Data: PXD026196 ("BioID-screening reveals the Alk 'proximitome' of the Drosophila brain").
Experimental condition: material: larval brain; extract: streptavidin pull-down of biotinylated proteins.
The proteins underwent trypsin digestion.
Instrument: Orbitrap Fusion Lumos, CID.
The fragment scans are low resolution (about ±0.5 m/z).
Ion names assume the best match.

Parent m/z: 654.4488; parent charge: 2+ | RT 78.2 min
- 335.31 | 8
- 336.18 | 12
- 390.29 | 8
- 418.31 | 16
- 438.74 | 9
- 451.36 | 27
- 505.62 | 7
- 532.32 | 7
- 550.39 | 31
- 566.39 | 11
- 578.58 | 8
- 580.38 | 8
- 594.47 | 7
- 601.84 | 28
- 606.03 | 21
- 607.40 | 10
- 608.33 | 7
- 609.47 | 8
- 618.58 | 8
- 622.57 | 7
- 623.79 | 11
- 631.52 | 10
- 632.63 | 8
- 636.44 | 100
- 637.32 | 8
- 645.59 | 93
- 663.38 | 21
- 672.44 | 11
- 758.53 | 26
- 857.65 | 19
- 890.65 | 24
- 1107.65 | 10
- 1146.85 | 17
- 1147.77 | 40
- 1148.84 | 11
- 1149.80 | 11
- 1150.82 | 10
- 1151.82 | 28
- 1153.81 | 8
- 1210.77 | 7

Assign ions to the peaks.
645.59: precursor-H2O^2, 550.39: y2, 451.36: y1, 758.53: b5, 890.65: y6, 857.65: b6, 418.31: b1, 607.40: y3, 390.29: a1, 532.32: y2-H2O

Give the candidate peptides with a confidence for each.
[TMTpro]-LGLIGVK[TMTpro]
Probability correct: 0.90
Next best: none close